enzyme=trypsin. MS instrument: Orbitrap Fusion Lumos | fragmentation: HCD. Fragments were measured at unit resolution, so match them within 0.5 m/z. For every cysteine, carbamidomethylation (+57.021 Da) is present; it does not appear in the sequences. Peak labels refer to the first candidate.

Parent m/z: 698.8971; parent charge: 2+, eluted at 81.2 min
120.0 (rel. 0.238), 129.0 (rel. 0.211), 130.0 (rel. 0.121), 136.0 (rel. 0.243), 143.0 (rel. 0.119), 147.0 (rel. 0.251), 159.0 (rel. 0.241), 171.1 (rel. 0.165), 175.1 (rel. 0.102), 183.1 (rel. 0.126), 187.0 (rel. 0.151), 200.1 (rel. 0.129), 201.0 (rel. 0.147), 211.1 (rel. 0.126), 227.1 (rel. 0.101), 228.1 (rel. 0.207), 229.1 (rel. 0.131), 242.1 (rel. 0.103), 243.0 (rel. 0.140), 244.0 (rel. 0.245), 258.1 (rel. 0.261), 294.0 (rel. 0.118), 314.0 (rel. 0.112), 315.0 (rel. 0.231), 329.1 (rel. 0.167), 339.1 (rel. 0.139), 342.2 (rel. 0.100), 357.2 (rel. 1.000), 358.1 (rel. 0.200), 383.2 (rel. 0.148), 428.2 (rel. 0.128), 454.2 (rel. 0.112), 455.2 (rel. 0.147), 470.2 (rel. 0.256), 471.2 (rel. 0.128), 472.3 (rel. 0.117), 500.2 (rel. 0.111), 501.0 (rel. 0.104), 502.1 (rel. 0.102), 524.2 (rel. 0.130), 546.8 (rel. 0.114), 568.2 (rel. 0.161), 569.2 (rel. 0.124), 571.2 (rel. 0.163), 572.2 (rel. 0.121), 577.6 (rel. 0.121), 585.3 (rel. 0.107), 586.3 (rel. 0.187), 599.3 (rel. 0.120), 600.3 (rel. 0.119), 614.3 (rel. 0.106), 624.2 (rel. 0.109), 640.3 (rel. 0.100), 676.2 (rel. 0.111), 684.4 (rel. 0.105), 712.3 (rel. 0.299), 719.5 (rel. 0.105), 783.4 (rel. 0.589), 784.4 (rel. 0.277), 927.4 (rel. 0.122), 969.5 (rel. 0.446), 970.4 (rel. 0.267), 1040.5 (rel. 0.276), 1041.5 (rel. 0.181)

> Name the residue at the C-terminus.
Lysine (K)

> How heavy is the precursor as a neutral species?
First m/z − 1.00728, then × 2: 1395.780 Da.

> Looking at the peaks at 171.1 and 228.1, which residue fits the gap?
Peak-to-peak difference 57.0; matches glycine (G), residue mass 57.0.

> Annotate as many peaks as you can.
- y1 +K, 147.0
- y3 +PL, 357.2
- y4 +I, 470.2
- y5 +E, 599.3
- y6 +L, 712.3
- y7 +A, 783.4
- y8 +W, 969.5
- y10^2 +EA, 585.3
- b2 +LG, 171.1
- b3 +G, 228.1
- b5 +EA, 428.2
- b6 +W, 614.3
- b9 +ALE, 927.4
- y1-18, 129.0
- y2-18, 242.1
- a2, 143.0
- a3, 200.1
- a4, 329.1
- b4-18 or y3-18, 339.1
- b10 or y9, 1040.5
- imm W, 159.0
- y3 isotope, 358.1
- y7 isotope, 784.4
- y8 isotope, 970.4

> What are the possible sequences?
LGGEAWALEIPLK
Confidence: high

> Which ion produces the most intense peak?
m/z 357.2 is assigned as y3, that is, the last 3 residues (PLK), charge 1+.